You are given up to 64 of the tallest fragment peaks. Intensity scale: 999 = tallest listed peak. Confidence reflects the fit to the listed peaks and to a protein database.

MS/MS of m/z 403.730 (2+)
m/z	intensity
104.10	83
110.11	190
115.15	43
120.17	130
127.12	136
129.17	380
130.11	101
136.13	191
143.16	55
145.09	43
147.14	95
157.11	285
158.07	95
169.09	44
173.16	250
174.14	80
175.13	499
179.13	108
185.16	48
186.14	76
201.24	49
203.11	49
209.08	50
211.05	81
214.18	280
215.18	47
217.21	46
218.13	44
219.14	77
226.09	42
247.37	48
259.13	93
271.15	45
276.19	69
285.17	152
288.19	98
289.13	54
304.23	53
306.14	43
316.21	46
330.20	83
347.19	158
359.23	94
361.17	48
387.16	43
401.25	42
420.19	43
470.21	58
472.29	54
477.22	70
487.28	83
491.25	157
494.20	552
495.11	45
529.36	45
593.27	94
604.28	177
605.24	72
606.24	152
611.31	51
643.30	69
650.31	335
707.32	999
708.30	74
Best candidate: VGGVFATR, 0.99
Modifications: none
Elemental formula: C36H59N11O10
Theoretical neutral mass: 805.4446 Da
Explained intensity: 57%
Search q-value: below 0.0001
Measured neutral mass: 805.445 Da
Peak identities: 707.32 y7+; 494.20 y4+; 175.13 y1+; 129.17 a2+; 650.31 y6+; 157.11 b2+; 214.18 b3+; 604.28 a7+; 347.19 y3+; 285.17 a4+; 120.17 F immonium; 593.27 y5+; 259.13 y2-NH3+; 330.20 y3-NH3+; 186.14 a3+; 708.30 y7+ M+1; 477.22 y4-NH3+; 276.19 y2+; 495.11 y4+ M+1

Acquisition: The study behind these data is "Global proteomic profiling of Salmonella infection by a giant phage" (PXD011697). Sample organism: Salmonella phage SPN3US. Sample details: material: cells; medium: M9CA medium with glucose. The peptides come from proteins digested with trypsin. The instrument used was Orbitrap Fusion Lumos. Fragment m/z values are accurate only to about 0.5.